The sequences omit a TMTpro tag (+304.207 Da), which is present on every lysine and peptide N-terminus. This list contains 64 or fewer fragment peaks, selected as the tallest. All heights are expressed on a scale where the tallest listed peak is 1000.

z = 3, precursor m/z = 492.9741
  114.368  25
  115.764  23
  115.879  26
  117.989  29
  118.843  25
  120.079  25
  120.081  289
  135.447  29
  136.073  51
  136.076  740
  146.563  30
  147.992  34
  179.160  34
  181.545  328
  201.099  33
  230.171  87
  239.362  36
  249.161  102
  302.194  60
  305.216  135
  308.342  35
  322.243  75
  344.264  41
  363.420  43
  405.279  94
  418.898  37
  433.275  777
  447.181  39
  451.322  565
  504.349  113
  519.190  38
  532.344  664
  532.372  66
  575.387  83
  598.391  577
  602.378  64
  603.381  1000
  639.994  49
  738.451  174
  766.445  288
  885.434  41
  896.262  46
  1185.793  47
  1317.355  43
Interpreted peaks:
120.081: immonium F
136.076: immonium Y
305.216: cleaved tag
405.279: a1
433.275: b1
451.322: y1
504.349: a2
532.344: b2
575.387: a3
598.391: y2
603.381: b3
738.451: a4
766.445: b4
Proposed peptide: QVAYIFK - near certain
Elemental formula: C59[13C]14H115N11[15N]4O16 | Calculated mass: 1475.8997 Da | Precursor mass error: +0.5 ppm | Share of listed intensity explained: 77% | Backbone bonds with an ion: 6 of 6 | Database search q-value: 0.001 | Protein's organism: Mus musculus

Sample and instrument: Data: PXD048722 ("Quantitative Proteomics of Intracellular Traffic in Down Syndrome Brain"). Source organism: Mus musculus. The sample: strain: Ts65Dn x B6C3F1 offspring; material: cerebral cortex synaptic fraction; extract: Triton-insoluble synaptic fraction. Proteolysis was carried out with trypsin. The instrument in this experiment was Orbitrap Fusion.